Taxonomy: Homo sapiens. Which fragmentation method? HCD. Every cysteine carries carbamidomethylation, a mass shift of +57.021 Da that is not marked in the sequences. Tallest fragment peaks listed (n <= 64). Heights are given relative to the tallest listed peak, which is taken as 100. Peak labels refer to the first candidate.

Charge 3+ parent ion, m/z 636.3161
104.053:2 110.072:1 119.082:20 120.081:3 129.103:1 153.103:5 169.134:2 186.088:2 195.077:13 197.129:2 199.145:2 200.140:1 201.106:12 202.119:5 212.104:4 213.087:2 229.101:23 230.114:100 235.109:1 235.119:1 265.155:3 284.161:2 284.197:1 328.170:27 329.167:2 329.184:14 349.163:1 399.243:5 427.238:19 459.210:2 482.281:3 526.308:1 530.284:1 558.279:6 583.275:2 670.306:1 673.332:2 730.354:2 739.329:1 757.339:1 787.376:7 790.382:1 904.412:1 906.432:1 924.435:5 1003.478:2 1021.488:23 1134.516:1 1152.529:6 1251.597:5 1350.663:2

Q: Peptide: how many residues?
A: Residues: 18.

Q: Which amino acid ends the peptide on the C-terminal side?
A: The residue is valine (V).

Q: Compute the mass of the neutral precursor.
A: It is 1905.926 Da, since (m/z − 1.00728) × 3 gives that value.

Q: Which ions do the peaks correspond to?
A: 265.155: y(2)+ +FV, 673.332: y(6)+, 730.354: y(7)+ +G, 787.376: y(8)+ +G, 924.435: y(9)+ +H, 1021.488: y(10)+ +P, 1152.529: y(11)+ +M, 1251.597: y(12)+ +V, 1350.663: y(13)+ +V, 230.114: b(2)+ +TQ, 329.184: b(3)+ +V, 906.432: y(9)-H2O+, 1003.478: y(10)-H2O+, 1134.516: y(11)-H2O+, 212.104: b(2)-H2O+, 213.087: b(2)-NH3+, 202.119: a(2)+, 169.134: internal-VP-CO, 197.129: internal-VP, 199.145: internal-VV, 201.106: internal-PM-CO, 229.101: internal-PM, 235.109: internal-SF, 235.119: internal-PH, 328.170: internal-VPM, 349.163: internal-PHGG, 427.238: internal-VPMV, 558.279: internal-PMVVM, 583.275: internal-PHGGPH, 104.053: Imm-M, 110.072: Imm-H, 120.081: Imm-F

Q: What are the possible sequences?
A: TQVPMVVMPHGGPHSSFV (99%)

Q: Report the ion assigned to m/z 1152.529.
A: The peak at m/z 1152.529 is the ion y(11)+, which here means the last 11 residues (MPHGGPHSSFV), charge 1+.

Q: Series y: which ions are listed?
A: y2, y6, y7, y8, y9, y10, y11, y12 and y13.